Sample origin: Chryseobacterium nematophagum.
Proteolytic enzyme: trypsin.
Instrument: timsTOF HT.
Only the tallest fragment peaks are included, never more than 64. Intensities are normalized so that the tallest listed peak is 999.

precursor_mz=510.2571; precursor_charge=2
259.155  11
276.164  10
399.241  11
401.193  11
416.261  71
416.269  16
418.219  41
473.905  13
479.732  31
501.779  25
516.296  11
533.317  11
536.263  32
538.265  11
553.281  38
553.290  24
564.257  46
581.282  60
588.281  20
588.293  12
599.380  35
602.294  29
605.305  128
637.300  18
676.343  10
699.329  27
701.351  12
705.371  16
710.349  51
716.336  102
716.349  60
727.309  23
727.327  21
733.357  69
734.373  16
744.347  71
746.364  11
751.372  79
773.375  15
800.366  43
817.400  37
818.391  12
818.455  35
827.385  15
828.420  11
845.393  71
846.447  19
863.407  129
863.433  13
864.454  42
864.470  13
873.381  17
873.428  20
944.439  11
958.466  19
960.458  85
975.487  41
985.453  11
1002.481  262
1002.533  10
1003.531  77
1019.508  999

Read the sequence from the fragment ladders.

The precursor at m/z 510.2571, charge 2+, has a neutral mass of 1018.500 Da.

The y ions, taken from the C-terminus, build up from water plus a proton (19.018):
y2 276.164: +257.146 = possibly E + K, or R + T
y4 602.294: +326.130 = perhaps Y + Y
y5 716.336: +114.042 = N
y6 863.407: +147.071 = F
Final y -> MH+: 156.10 = R

b series, read from the N-terminus, beginning at a proton (1.007):
b 418.219: +417.212 = a gap that this step does not resolve
b 581.282: +163.063 = Y
b 744.347: +163.065 = Y
b 845.393: +101.046 = T
Last b -> MH+ - H2O (whole peptide): 156.10 = R

The matching peptide is RFNYYTR; 1018.498 Da is its calculated mass.

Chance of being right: 99%
Assigned peaks: 276.164 [y2] | 401.193 [b3-NH3] | 418.219 [b3] | 553.290 [a4] | 564.257 [b4-NH3] | 581.282 [b4] | 602.294 [y4] | 716.336 [y5] | 716.349 [a5] | 744.347 [b5] | 817.400 [a6] | 827.385 [b6-H2O] | 845.393 [b6] | 863.407 [y6] | 1019.508 [parent]
Probably co-isolated: RIYGDAGIR [z=2] - 416.261 [y4] | 605.305 [b5] | 676.343 [b6] | 733.357 [b7] | 751.372 [y7] | 846.447 [b8] | 864.454 [y8]